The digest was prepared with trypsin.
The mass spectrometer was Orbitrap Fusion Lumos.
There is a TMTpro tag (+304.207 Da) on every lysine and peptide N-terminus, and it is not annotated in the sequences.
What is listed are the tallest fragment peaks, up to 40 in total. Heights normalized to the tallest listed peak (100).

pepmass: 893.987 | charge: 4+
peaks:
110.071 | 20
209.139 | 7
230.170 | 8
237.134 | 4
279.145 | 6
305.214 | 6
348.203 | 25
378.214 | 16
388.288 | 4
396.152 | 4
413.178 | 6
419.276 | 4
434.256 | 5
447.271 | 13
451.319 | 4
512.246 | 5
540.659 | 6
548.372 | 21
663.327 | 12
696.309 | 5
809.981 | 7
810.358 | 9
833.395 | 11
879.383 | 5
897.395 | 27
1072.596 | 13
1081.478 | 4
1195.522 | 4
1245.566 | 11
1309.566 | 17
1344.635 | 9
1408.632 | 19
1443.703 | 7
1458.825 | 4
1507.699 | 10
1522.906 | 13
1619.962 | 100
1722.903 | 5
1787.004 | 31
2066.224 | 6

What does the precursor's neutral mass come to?
First m/z − 1.00728, then × 4: 3571.919 Da.

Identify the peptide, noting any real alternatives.
ENDM(+15.99)SPSNNVVPIHVPPTTENKPK
Conf.: 99%
Next best: none found

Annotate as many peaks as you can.
451.319 y1, 548.372 y2, 1522.906 y8, 1619.962 y9, 540.659 y9+++, 2066.224 y13, 434.256 b1, 663.327 b3, 810.358 b4, 897.395 b5, 1081.478 b7, 1195.522 b8, 1309.566 b9, 1408.632 b10, 1507.699 b11, 833.395 b5-CH4SO, 879.383 b5-H2O, 1245.566 b9-CH4SO, 1344.635 b10-CH4SO, 1443.703 b11-CH4SO, 209.139 int. HV-CO, 237.134 int. HV, 348.203 int. PIH, 413.178 int. PSNN, 447.271 int. VPIH, 512.246 int. PSNNV, 110.071 imm H, 305.214 cleaved tag

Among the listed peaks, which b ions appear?
b1, b3, b4, b5, b7, b8, b9, b10 and b11.

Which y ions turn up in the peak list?
y1, y2, y8, y9 and y13.

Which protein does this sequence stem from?
Ras-related protein Rab-11A (Rab11a, P62492), residues 186 to 209.

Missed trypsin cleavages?
It has none.